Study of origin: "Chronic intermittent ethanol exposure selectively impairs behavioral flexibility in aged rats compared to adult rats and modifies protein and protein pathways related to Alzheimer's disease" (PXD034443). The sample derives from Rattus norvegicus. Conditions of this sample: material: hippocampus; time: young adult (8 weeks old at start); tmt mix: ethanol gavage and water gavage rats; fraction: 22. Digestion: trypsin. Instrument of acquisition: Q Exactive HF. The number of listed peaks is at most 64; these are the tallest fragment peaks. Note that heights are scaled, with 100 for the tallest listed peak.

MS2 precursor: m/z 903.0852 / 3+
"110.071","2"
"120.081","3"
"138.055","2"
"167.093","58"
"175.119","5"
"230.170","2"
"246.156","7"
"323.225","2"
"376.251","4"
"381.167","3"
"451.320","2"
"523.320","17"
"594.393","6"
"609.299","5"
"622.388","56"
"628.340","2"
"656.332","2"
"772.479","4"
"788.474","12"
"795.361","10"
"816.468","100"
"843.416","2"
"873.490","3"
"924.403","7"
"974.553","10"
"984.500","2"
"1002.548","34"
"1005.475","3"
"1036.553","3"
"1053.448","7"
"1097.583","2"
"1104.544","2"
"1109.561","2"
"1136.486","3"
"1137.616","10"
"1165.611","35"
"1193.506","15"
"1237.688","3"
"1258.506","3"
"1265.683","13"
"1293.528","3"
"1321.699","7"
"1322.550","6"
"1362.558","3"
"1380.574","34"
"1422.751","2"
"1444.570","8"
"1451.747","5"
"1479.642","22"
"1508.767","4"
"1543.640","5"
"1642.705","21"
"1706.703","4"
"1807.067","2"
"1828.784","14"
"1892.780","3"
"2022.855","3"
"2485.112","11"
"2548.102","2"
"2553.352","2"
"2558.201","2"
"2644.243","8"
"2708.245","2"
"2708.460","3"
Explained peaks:
imm H 110.07
imm F 120.08
y1 175.12
y2 246.16
b1 376.25
H(+57.02)W internal 381.17
b2 523.32
a3 594.39
y5 609.30
b3 622.39
a4 788.47
y7 795.36
b4 816.47
y8 924.40
a5 974.55
b5 1002.55
y9 1053.45
y10-CH4SO 1136.49
a6 1137.62
b6 1165.61
y11-CH4SO 1193.51
b8 1321.70
y12-CH4SO 1322.55
Best candidate: (+304.21)-AFVH(+57.02)WYVGEGM(+15.99)EEGEFSEAR (90%)
Mods: a TMTpro tag on the N-terminus, carbamidomethylation on H4 and oxidation on M11
Elemental formula: C115[13C]7H172N28[15N]2O38S
Precursor mass error: -0.3 ppm
Share of listed intensity explained: 57%
Bonds covered: 13 of 19
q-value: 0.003
Observed mass: 2706.234 Da
Order not fixed by the main ion series: V7-G8, E9-M11, G14-E15, F16-E18